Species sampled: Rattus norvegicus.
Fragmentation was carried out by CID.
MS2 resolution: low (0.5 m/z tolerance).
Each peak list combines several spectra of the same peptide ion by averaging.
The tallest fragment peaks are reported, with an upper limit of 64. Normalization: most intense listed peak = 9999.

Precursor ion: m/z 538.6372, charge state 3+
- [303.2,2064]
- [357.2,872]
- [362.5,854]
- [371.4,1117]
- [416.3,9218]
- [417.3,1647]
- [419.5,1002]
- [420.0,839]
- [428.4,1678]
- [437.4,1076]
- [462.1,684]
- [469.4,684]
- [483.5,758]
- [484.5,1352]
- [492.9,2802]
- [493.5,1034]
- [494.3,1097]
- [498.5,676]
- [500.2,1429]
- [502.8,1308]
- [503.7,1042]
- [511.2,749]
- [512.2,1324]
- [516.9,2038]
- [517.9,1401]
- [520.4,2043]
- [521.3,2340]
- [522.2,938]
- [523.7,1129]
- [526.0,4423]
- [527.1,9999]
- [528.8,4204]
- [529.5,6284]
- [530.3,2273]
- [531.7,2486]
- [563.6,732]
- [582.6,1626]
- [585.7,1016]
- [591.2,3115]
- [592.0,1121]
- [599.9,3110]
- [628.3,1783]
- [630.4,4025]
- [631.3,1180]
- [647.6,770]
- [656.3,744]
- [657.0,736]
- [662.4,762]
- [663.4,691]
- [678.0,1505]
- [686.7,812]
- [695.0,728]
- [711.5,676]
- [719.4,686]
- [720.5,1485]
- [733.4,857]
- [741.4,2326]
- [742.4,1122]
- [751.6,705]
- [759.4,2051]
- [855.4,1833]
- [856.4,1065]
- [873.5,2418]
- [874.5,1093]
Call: LKGSNQLNETLLQR 0.99
Modified residues: none
From protein: Aromatic-L-amino-acid decarboxylase (Ddc, P14173)
Protein's organism: Rattus norvegicus
Ions assigned: 416.3 (y_3); 529.5 (y_4); 630.4 (y_5); 599.9 (b_11++); 492.9 (b_9++); 873.5 (y_7); 741.4 (b_7); 303.2 (y_2); 759.4 (y_6); 855.4 (b_8); 628.3 (b_6); 428.4 (b_8++ or y_7-H2O++); 417.3 (y_3 iso1); 720.5 (b_13++); 500.2 (b_5); 631.3 (y_5 iso1); 371.4 (b_7++); 874.5 (y_7 iso1); 437.4 (y_7++); 856.4 (b_8 iso1); 656.3 (b_12++); 711.5 (b_13-H2O++)